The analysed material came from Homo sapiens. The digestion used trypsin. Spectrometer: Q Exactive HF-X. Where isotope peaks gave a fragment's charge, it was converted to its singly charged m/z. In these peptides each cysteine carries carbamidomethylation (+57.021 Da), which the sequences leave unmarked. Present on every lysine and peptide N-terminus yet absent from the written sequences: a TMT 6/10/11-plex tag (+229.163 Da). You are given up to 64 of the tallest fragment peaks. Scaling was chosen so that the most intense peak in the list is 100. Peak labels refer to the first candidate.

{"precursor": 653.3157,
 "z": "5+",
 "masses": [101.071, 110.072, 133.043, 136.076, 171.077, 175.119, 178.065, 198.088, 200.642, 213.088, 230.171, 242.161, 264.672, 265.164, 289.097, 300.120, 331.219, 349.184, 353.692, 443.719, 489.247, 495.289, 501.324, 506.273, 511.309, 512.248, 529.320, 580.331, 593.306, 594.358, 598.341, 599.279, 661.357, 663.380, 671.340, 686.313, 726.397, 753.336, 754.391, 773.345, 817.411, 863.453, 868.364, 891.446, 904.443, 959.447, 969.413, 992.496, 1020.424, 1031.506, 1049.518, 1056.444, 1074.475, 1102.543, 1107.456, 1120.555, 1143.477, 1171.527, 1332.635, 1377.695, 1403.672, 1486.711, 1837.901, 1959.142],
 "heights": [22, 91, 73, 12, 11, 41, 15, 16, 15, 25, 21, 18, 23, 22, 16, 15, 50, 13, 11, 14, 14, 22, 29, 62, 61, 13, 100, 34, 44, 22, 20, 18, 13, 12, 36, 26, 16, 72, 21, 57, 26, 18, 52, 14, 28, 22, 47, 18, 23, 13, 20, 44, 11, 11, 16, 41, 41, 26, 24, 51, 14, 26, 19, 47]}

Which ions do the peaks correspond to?
- 175.119: y1 +R
- 349.184: y3 +SS
- 512.248: y4 +Y
- 599.279: y5 +S
- 686.313: y6 +S
- 773.345: y7 +S
- 959.447: y9 +SV
- 1074.475: y10 +D
- 1171.527: y11 +P
- 495.289: b3 +HGA
- 594.358: b4 +V
- 754.391: b5 +C
- 891.446: b6 +H
- 992.496: b7 +T
- 1049.518: b8 +G
- 1120.555: b9 +A
- 1332.635: b11 +PD
- 1403.672: b12 +A
- 1031.506: b8-H2O
- 1102.543: b9-H2O
- 1486.711: b13-H2O
- 1837.901: b16-H2O
- 726.397: a5
- 863.453: a6
- 300.120: int PDS
- 110.072: imm(H)
- 133.043: imm(C(cam))
- 136.076: imm(Y)
- 230.171: whole tag

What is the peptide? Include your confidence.
HGAVCHTGAPDATLHTVHPDSVSSSYSSR [secure]

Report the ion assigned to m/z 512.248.
It is y4 at m/z 512.248: the last 4 residues (YSSR), charge 1+.